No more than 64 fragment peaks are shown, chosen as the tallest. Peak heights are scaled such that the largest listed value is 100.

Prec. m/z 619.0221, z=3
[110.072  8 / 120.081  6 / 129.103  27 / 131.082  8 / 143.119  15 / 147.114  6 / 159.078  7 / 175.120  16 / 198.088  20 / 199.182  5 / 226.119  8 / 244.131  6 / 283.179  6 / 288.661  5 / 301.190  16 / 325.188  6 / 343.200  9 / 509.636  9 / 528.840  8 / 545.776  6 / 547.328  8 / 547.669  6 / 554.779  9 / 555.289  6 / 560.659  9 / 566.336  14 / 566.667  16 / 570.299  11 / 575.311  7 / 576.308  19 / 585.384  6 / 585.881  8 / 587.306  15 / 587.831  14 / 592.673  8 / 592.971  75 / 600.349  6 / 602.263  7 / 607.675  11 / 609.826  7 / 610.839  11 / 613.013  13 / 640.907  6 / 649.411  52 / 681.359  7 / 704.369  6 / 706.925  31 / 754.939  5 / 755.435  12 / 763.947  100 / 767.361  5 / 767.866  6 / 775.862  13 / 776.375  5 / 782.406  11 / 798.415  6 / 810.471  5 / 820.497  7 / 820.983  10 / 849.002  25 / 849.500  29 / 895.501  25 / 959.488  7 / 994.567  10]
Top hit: GTGINDGALAKKREVLGR (fairly confident, 90%)
PTMs: none
Chemical formula: C78H139N27O25
Theoretical neutral mass: 1854.0435 Da
Precursor mass error: +0.5 ppm
Explained intensity: 44%
Bond coverage: 8 of 17
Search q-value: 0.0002
Source protein: Nicotinate-nucleotide--dimethylbenzimidazole phosphoribosyltransferase (cobT, A0A8S0XBY8)
Position in protein: 213-230
Protein's organism: Acididesulfobacillus acetoxydans
Peak annotations: 175.120 is y1; 528.840 is y9²⁺; 585.384 is y10²⁺; 649.411 is y12²⁺; 706.925 is y13²⁺; 763.947 is y14²⁺; 820.497 is y15²⁺; 547.328 is y15³⁺; 849.002 is y16²⁺; 566.336 is y16³⁺; 159.078 is b2; 640.907 is y12-NH3²⁺; 754.939 is y14-H2O²⁺; 755.435 is y14-NH3²⁺; 198.088 is b3-H2O; 131.082 is a2; 566.667 is y16³⁺ iso1; 585.881 is y10²⁺ iso1; 849.500 is y16²⁺ iso1
Likely co-fragmented peptide: DKVITSGGIYGK (2+, m/z 619.34): 147.114 is y1; 244.131 is b2; 343.200 is b3; 681.359 is y7; 782.406 is y8; 895.501 is y9; 994.567 is y10

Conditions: The sample comes from Acididesulfobacillus acetoxydans. Sample conditions: strain: DSM 29876; material: cells; medium: anoxic basal medium with glycerol and yeast extract; time: mid-exponential phase; treatment: sulfate as electron acceptor (20 mM sulfate). Protease for the digest: trypsin. MS2 spectra: HCD, acquired on Orbitrap Exploris 480.